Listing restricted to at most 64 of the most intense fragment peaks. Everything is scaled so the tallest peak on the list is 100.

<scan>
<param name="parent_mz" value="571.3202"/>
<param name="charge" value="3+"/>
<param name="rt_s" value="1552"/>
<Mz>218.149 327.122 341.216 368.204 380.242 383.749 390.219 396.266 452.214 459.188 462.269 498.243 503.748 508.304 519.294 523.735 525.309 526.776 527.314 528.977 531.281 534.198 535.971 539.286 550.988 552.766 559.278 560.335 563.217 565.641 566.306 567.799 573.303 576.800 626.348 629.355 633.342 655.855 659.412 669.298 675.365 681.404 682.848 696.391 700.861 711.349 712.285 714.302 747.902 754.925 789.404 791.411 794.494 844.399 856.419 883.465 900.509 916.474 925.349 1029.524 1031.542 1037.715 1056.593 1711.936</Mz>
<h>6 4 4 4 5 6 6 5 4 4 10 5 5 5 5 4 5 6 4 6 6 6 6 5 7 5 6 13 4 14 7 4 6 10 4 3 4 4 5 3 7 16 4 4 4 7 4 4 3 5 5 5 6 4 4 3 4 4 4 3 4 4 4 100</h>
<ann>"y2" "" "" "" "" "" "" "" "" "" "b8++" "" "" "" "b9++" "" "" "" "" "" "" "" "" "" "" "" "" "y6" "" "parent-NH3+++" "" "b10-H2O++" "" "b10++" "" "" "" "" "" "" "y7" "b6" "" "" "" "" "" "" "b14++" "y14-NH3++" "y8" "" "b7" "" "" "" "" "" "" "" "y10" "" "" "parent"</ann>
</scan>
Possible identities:
1) EGRPIKIENN(+0.98)TIAGAK (fair)
Precursor neutral mass: 1710.939 Da

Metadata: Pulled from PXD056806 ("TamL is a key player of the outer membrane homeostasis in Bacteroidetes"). Sample species: Flavobacterium johnsoniae. Conditions of this sample: medium: CYE medium. The protease here was trypsin. The peptides were measured on timsTOF Pro.